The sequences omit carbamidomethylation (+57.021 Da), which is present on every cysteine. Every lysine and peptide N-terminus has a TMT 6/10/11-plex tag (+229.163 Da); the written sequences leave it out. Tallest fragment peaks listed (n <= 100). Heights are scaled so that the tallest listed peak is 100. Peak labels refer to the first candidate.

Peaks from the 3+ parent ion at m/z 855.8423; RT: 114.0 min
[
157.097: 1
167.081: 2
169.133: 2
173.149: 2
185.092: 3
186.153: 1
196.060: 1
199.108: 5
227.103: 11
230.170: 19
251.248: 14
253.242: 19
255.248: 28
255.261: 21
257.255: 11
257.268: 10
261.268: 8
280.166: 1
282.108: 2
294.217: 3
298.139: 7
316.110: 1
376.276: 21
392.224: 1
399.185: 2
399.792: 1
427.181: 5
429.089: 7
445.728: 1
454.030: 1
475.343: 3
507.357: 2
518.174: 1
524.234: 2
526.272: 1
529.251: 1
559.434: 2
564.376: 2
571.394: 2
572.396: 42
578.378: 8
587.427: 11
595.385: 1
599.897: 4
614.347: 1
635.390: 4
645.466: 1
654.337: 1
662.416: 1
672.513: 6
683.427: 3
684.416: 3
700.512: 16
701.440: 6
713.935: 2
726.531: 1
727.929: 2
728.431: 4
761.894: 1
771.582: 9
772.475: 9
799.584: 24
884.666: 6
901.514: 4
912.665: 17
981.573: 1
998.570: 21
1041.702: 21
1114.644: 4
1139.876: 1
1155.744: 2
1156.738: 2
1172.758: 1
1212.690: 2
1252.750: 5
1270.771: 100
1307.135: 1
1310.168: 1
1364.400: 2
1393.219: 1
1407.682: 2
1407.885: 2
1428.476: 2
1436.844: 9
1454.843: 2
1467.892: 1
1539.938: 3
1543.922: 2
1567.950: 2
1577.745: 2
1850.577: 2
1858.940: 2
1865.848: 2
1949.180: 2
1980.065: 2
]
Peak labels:
157.097,internal PS-CO
167.081,internal PS-H2O
185.092,internal PS
199.108,internal PE-CO
227.103,internal PE
230.170,intact tag
294.217,b1++
298.139,internal PEA
376.276,y1
427.181,internal PEAE
475.343,y2
524.234,internal PEAEP
559.434,a1
572.396,y3
578.378,b6++
587.427,b1
672.513,a2
683.427,y4-H2O
684.416,b8++
700.512,b2
701.440,y4
727.929,b9++
771.582,a3
772.475,y5
799.584,b3
884.666,a4
901.514,y6
912.665,b4
998.570,y7
1041.702,b5
1155.744,b6
1156.738,b6 isotope
1252.750,b7-H2O
1270.771,b7
1436.844,b9-H2O
1454.843,b9
1539.938,a10
1567.950,b10
Interpretation: KIVIENDPSLPEAEPVK
Estimated confidence: 99%
Competing matches: n/a
PTMs: only the fixed ones; Chemical formula: C108[13C]12H200N23[15N]3O34; Calculated mass: 2564.5034 Da; Mass error: +0.7 ppm; Organism: Cyprinodon variegatus

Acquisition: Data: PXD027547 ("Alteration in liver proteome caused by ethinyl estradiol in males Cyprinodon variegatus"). Source organism: Cyprinodon variegatus. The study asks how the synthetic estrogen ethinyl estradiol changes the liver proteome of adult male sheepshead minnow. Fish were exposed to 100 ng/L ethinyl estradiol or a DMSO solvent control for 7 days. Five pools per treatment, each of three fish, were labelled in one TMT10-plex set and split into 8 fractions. Sample conditions: run type: fraction series; material: liver; sex: male; TMT mix: 5 ethinyl estradiol 100 ng/L pools and 5 solvent control (DMSO) pools; time: 7 days exposure. Protease for the digest: trypsin. Source instrument: LTQ Orbitrap Elite.